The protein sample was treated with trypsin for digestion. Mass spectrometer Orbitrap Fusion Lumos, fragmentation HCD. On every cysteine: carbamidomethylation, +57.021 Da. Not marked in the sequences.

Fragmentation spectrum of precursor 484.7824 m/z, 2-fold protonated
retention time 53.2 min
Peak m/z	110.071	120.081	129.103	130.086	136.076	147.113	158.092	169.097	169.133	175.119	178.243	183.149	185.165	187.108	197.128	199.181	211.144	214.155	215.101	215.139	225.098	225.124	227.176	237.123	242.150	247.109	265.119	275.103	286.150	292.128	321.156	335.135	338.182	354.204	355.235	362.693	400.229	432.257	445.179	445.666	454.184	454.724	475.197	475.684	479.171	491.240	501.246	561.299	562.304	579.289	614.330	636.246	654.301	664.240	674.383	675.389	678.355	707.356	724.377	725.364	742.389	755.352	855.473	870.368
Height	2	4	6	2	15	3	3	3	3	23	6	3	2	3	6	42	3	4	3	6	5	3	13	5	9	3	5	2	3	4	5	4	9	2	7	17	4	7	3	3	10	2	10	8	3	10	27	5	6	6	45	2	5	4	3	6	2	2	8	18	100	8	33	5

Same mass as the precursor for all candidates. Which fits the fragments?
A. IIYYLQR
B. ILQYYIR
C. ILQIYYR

C, that is, ILQIYYR.

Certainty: 0.99
Fragment ions:
- 742.39: y5
- 614.33: y4
- 199.18: a2
- 855.47: y6
- 501.25: y3
- 175.12: y1
- 725.36: y5-NH3
- 136.08: imm Y
- 227.18: b2
- 338.18: y2
- 242.15: internal LQ
- 355.24: b3
- 321.16: y2-NH3
- 214.16: internal LQ-CO
- 158.09: y1-NH3